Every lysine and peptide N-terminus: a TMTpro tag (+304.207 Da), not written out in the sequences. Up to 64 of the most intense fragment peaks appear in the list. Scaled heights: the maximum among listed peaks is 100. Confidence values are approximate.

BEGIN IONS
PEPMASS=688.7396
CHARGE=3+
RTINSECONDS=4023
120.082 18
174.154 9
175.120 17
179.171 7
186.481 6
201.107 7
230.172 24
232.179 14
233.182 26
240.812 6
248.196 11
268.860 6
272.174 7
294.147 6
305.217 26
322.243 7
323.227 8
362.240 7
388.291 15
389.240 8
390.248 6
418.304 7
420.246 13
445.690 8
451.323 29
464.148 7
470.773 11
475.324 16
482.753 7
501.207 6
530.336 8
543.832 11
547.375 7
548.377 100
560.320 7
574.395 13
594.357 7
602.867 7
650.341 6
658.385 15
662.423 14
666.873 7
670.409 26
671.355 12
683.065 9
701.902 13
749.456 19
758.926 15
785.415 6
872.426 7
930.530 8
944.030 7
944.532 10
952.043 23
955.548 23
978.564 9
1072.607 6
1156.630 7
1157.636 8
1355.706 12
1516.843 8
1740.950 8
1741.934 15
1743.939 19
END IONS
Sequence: DKSFTQSNPK (99%)
PTMs: only the fixed ones | Chemical formula: C73[13C]21H153N17[15N]6O27 | Calculated monoisotopic mass: 2063.1833 Da | Matched intensity: 38% | Bonds covered: 7 of 9 | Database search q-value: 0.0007 | From protein: Myotubularin-related protein 13 (Sbf2, E9PXF8) | Location: 1268-1277 | Taxon: Mus musculus | Observed mass: 2063.197 Da | Order not shown by the fragments: K2-F4
Marked peaks:
120.082	immonium F
305.217	intact tag
420.246	b1
451.323	y1
543.832	b4^2
548.377	y2
594.357	b5^2
658.385	b6^2
662.423	y3
683.065	precursor-NH3^3
701.902	b7^2
749.456	y4
758.926	b8^2
978.564	y6
1516.843	b8

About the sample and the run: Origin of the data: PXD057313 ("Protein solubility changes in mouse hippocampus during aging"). The sample was sourced from Mus musculus. The study examines how protein solubility changes in the mouse hippocampus during aging, profiling soluble and insoluble protein fractions. Samples from different ages and fractions were labelled with 18-plex TMT, pooled, and fractionated by basic pH reverse phase chromatography, so each run holds all conditions. The sample: run type: fraction series; material: hippocampus; fraction: 8. Proteins were cut into peptides with trypsin. MS2 spectra: HCD, acquired on Orbitrap Exploris 480.